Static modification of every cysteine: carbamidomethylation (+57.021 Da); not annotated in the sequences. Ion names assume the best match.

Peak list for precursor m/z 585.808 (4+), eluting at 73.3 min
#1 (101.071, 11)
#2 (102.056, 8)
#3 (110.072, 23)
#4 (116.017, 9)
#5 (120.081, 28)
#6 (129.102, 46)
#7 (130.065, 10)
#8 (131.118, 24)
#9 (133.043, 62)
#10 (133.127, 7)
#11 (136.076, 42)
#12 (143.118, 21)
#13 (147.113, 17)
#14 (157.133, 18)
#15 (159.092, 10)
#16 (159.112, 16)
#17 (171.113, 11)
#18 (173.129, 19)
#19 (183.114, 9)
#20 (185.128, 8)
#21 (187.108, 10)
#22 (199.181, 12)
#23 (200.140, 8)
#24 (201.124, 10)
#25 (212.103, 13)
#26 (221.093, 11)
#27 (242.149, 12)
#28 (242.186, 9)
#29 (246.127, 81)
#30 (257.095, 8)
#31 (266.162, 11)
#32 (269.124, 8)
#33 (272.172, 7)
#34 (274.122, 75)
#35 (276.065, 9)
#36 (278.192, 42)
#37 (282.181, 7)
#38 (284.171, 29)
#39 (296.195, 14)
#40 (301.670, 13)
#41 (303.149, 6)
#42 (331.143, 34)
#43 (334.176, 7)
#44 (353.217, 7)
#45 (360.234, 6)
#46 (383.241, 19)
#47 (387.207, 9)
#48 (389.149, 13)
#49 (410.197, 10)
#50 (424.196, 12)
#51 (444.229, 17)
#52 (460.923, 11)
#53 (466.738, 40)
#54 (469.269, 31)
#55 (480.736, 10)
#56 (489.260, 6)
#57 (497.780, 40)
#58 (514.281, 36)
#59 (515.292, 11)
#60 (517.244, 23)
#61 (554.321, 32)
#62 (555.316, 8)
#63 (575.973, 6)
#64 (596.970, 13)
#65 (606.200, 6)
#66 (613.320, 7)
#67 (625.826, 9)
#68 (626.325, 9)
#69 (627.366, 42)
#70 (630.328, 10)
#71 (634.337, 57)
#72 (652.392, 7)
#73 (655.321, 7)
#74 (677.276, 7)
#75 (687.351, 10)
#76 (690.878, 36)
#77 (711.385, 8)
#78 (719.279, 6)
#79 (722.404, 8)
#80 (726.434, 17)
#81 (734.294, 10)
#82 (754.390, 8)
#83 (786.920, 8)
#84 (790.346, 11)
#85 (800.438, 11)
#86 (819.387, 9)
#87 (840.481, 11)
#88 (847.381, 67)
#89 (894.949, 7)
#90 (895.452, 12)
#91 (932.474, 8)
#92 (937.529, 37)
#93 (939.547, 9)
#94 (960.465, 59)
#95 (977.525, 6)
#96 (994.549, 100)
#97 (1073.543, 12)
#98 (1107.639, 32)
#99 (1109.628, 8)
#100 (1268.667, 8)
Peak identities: H immonium 110.072 | y1-18 129.102 | C(cam) immonium 133.043 | internal GI-28 143.118 | y1 147.113 | internal GI 171.113 | internal PN 212.103 | b2 242.186 | internal IC-28 246.127 | y2-18 266.162 | internal GPN 269.124 | internal IC 274.122 | internal CD 276.065 | y2 284.171 | internal ICG 331.143 | y3 383.241 | internal IIC 387.207 | internal CDI 389.149 | b7^2 424.196 | internal ICGI 444.229 | y12^3 460.923 | y8^2 469.269 | b8^2 480.736 | y9^2 497.780 | y4 514.281 | b4 517.244 | y10^2 554.321 | y11-17^2 625.826 | y11-17^2+i 626.325 | y5 627.366 | b5 630.328 | y11^2 634.337 | y12^2 690.878 | y6 726.434 | a7 819.387 | y7 840.481 | b7 847.381 | a8 932.474 | y8 937.529 | b8 960.465 | y9-17 977.525 | y9 994.549 | b9 1073.543 | y10 1107.639
Top candidate: LKCDICGIICIGPNVLMVHK [0.99]
Modified residues: only the fixed ones
Elemental formula: C101H174N28O27S4
Monoisotopic mass: 2339.1986 Da
Cleavages seen: 16 of 19
Source protein: DNA-binding protein Ikaros (IKZF1, Q13422)
Location: 117-136
Organism: Homo sapiens
Order taken from the database: L1-K2, C3-D4, C6-G7

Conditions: Origin (species): Homo sapiens. Conditions of this sample: strain: Jurkat; extract: K-GG peptide immunoprecipitation; method: SILAC triple labelling (light/medium/heavy), basic reversed-phase fractionation; fraction: basic reversed-phase fraction 1. Digestion enzyme: trypsin. The spectra were recorded with HCD fragmentation.